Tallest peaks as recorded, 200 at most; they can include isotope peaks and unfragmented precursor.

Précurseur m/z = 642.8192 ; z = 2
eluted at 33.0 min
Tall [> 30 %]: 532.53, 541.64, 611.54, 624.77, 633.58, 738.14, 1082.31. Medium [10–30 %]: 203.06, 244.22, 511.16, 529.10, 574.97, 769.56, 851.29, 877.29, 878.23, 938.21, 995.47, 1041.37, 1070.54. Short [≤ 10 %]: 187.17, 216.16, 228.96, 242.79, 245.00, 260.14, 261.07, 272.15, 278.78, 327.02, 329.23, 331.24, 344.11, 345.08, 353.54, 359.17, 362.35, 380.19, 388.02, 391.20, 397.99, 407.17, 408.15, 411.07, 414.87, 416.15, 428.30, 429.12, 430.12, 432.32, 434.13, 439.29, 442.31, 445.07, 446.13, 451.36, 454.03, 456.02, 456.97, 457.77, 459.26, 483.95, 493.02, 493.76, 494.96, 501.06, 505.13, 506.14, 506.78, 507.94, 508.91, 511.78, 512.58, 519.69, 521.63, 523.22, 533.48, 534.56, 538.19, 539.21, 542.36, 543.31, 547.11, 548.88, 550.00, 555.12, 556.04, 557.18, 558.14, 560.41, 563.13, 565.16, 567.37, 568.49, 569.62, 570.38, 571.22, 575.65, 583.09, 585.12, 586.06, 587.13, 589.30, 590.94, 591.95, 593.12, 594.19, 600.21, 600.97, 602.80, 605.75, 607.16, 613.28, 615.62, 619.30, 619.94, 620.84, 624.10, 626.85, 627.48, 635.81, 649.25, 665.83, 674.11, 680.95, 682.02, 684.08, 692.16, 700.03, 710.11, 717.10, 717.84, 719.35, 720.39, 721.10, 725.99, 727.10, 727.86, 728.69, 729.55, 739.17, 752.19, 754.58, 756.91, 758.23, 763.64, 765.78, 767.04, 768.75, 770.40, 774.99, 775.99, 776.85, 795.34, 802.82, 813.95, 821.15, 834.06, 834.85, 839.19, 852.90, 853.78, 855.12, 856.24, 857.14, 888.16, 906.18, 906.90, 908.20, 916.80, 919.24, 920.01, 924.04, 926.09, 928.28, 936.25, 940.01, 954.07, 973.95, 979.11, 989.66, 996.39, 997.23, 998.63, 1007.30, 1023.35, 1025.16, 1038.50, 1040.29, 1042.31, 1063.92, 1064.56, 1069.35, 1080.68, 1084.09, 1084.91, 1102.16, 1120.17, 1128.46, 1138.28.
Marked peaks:
y4 446.13
y5 +E 574.97
y6 +Y 738.14
y7 +L 851.29
y8 +S 938.21
y9 +G 995.47
y10 +S 1082.31
y10 2+ 541.64
b2 +TT 203.06
b5 +SGS 434.13
b6 +L 547.11
b7 +Y 710.11
b8 +E 839.19
b11 +DAL 1138.28
b6-H2O 529.10
b7-H2O 692.16
b8-H2O 821.15
b10-H2O 1007.30
precursor-H2O 2+ 633.58
y6 iso1 739.17
y9 iso1 996.39
Possible sequences:
1. TTSGSLYEDALK - secure, 99%
Mods: none | Elemental formula: C55H89N13O22 | Monoisotopic mass: 1283.6245 Da | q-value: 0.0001 | Neutral mass: 1283.624 Da | Stretches of unproven order: D9-L11

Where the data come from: Digestion protease: trypsin. Setup: Orbitrap Fusion Lumos, CID. MS2 resolution: low (0.5 m/z tolerance).